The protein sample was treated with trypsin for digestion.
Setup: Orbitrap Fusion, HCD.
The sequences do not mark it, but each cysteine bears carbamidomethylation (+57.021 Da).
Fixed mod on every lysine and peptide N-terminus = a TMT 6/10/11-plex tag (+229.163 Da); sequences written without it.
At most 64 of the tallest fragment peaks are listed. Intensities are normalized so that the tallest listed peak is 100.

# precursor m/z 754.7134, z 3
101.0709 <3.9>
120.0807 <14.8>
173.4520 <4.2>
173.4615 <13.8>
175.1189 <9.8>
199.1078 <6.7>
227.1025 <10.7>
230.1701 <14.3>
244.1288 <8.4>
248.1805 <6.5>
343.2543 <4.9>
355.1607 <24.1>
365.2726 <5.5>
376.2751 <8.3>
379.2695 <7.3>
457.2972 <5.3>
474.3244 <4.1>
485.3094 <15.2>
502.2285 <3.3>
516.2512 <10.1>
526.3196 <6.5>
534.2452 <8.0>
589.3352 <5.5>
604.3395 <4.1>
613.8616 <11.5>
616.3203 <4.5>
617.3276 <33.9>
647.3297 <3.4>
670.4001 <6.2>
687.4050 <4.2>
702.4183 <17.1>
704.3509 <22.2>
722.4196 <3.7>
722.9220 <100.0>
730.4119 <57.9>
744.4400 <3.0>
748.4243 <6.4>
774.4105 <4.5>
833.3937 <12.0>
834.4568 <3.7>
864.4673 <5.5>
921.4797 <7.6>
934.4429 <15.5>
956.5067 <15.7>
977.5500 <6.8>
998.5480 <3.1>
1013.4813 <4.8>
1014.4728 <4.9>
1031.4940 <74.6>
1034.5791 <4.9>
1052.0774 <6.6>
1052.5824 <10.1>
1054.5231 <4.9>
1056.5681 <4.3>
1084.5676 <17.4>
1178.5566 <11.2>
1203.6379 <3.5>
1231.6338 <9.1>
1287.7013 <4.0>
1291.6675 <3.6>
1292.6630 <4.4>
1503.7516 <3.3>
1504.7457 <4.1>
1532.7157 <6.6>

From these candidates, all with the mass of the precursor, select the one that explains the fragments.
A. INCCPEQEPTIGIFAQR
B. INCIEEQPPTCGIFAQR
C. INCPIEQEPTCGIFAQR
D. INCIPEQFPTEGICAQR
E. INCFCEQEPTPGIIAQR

D
Ion types: b and y; matched: 4 for A, 6 for B, 7 for C, 17 for D and 4 for E.

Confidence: 99%
Peak labels: imm Q = 101.0709, imm F = 120.0807, y1 = 175.1189, internal-PT = 199.1078, internal-PE = 227.1025, intact tag = 230.1701, b1 = 343.2543, internal-PEQ = 355.1607, b2 = 457.2972, internal-PEQF = 502.2285, y9 2+ = 516.2512, y4 = 534.2452, a3 = 589.3352, b3 = 617.3276, y5 = 647.3297, a4 = 702.4183, y6 = 704.3509, b4 = 730.4119, y7 = 833.3937, y8 = 934.4429, b6 = 956.5067, y9-H2O = 1013.4813, y9-NH3 = 1014.4728, y9 = 1031.4940, a7 = 1056.5681, b7 = 1084.5676, y10 = 1178.5566, a8 = 1203.6379, b8 = 1231.6338, y13 = 1532.7157